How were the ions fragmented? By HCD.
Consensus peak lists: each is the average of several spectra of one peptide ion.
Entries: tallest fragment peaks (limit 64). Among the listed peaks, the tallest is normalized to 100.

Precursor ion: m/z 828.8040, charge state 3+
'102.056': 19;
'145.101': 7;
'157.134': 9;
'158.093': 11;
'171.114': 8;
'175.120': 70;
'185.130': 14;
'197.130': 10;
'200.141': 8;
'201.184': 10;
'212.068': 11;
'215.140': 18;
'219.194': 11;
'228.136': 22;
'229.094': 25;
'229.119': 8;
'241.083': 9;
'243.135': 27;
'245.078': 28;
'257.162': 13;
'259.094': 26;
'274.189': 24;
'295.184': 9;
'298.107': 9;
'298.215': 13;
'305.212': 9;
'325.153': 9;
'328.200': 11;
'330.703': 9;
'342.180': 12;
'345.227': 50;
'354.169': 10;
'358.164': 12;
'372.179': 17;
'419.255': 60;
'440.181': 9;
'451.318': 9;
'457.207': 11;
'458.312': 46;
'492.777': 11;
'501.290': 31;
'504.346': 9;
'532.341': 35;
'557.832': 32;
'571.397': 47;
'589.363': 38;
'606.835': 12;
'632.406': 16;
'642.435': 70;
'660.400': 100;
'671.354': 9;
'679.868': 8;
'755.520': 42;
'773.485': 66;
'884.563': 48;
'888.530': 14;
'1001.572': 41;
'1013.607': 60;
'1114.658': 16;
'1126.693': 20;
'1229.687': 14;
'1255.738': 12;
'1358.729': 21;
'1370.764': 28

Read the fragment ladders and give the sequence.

The precursor is at m/z 828.8040, its charge is 3+, and its neutral mass is 2483.390 Da.

y series | from C-terminus | start H2O + H+ (19.018):
y1 175.120: +156.102 = R
y2 274.189: +99.069 = V
y3 345.227: +71.038 = A
y4 458.312: +113.085 = L/I
y5 571.397: +113.085 = L/I
y6 642.435: +71.038 = A
y7 755.520: +113.085 = L/I
y8 884.563: +129.043 = E
y9 1013.607: +129.044 = E
y10 1126.693: +113.086 = L/I
y11 1255.738: +129.045 = E
y12 1370.764: +115.026 = D
What is left from the last y ion to MH+: 1113.63 = unidentified residues

b ladder (N-terminus first), start = proton (1.007):
b1 419.255: +418.248 = N with the terminal +304.21
b2 532.341: +113.086 = L/I
b3 589.363: +57.022 = G
b4 660.400: +71.037 = A
b5 773.485: +113.085 = L/I
b7 1001.572: +228.087 = perhaps M + P, or N + N (order unknown)
b8 1114.658: +113.086 = L/I
b9 1229.687: +115.029 = D
b10 1358.729: +129.042 = E

From these steps alone: [iTRAQ8plex]-NLGAL[228.087]LDELEELALLAVR. Any L could be I.

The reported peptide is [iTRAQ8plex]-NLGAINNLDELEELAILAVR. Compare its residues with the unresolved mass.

- NN: calculated 228.086, observed 228.087
Peptide mass: 2483.390 Da (calculated).

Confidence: 0.99
Annotation: 175.120 [y1] | 274.189 [y2] | 345.227 [y3] | 458.312 [y4] | 571.397 [y5] | 642.435 [y6] | 755.520 [y7] | 884.563 [y8] | 1013.607 [y9] | 1126.693 [y10] | 1255.738 [y11] | 1370.764 [y12] | 419.255 [b1] | 532.341 [b2] | 589.363 [b3] | 660.400 [b4] | 773.485 [b5] | 1001.572 [b7] | 1114.658 [b8] | 1229.687 [b9] | 1358.729 [b10] | 158.093 [y1-17] | 257.162 [y2-17] | 328.200 [y3-17] | 504.346 [a2] | 632.406 [a4] | 157.134 [int AI-28] | 171.114 [int LG] | 185.130 [int AI] | 200.141 [int IN-28] | 215.140 [int EL-28] | 228.136 [int IN] | 229.094 [int NN] | 229.119 [int LD] | 241.083 [int EE-18] | 243.135 [int EL] | 245.078 [int DE] | 259.094 [int EE] | 298.215 [int LAI] | 342.180 [int INN] | 354.169 [int ELE-18] | 358.164 [int LDE] | 372.179 [int ELE] | 457.207 [int NNLD] | 102.056 [imm. E] | 305.212 [tag ion]